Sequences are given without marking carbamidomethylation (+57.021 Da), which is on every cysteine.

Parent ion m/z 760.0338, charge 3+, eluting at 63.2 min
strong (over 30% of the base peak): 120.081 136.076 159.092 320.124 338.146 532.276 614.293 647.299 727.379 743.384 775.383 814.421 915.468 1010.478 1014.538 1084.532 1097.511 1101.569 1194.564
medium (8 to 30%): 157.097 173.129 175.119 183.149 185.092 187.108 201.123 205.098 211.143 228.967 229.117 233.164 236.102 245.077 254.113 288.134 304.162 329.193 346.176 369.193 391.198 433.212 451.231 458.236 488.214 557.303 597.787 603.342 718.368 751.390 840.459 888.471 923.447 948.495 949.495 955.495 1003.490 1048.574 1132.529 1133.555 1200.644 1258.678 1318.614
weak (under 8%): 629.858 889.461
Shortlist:
1. EAHIYLLDEPSSYLDVEER: very strong
Mods: none
Chemical formula: C101H152N24O36
Backbone bonds with an ion: 14 of 18
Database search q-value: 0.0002
Neutral mass: 2277.080 Da
What each peak is:
- 175.119: y1
- 304.162: y2
- 532.276: y4
- 647.299: y5
- 923.447: y7
- 1010.478: y8
- 1097.511: y9
- 1194.564: y10
- 597.787: y10 2+
- 338.146: b3
- 451.231: b4
- 614.293: b5
- 727.379: b6
- 840.459: b7
- 955.495: b8
- 1084.532: b9
- 136.076: imm Y

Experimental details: Recorded for this sample: organism: Metallosphaera javensis; material: whole cells; treatment: none (host monoculture). For digestion, trypsin was used. Instrument: Orbitrap Exploris 480 (fragmentation by HCD).